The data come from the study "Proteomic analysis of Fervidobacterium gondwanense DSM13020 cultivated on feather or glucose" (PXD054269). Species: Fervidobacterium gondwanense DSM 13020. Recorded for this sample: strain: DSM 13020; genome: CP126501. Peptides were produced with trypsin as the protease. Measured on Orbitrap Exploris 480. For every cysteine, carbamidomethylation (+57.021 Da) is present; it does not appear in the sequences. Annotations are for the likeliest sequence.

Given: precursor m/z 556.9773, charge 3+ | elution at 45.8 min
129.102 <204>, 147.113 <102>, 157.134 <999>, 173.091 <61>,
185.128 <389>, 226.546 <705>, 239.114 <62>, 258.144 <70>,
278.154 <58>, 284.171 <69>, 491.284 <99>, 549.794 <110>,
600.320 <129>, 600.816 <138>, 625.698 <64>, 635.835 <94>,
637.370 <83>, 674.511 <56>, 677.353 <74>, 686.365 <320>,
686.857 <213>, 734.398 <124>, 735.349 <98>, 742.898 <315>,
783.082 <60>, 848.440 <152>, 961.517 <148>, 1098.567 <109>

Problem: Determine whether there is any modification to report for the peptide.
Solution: No, none.

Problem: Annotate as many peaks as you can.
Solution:
m/z 129.102: y1-H2O
m/z 147.113: y1
m/z 157.134: a2
m/z 173.091: int TA
m/z 185.128: b2
m/z 239.114: int TH
m/z 258.144: y2-H2O
m/z 491.284: y4
m/z 549.794: y9++
m/z 600.320: y10++
m/z 600.816: y10++ iso1
m/z 635.835: y11++
m/z 677.353: y12-H2O++
m/z 686.365: y12++
m/z 734.398: y13-NH3++
m/z 735.349: y6
m/z 742.898: y13++
m/z 848.440: y7
m/z 961.517: y8
m/z 1098.567: y9

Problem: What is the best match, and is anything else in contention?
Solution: ALLTATHLLDESKEK (99%)

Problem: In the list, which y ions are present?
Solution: y1, y4, y6, y7, y8, y9, y10, y11, y12 and y13.

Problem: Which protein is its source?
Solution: Dihydrolipoyl dehydrogenase (SAMN02745226_00023, A0A1M7RQX1), residues 50 to 64.